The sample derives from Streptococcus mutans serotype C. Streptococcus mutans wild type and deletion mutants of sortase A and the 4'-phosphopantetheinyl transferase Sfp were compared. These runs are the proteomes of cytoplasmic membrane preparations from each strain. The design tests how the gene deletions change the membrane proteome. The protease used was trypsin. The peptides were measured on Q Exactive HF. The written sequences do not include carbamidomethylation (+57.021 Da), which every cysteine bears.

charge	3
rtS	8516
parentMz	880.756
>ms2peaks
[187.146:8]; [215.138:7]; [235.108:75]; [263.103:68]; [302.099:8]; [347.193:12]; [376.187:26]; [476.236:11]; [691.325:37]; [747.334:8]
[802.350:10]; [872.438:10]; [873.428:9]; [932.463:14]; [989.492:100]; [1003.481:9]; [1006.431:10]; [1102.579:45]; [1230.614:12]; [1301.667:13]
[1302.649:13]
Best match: DFIETDADVFWAQLGLQSQEAEK (very strong, 99%)
Modifications: none
Theoretical neutral mass: 2639.2391 Da
Explained intensity: 85%
Source protein: CoA-binding protein (IGS65_006360, A0AAX1K0T3)
Protein positions: 96-118
Taxon: Streptococcus mutans
Identified fragments: 235.11 a2+ | 263.10 b2+ | 302.10 int. DAD | 347.19 y3+ | 376.19 b3+ | 476.24 y4+ | 691.33 y6+ | 802.35 y7-NH3+ | 932.46 y8+ | 989.49 y9+ | 1006.43 b9+ | 1102.58 y10+ | 1301.67 y12+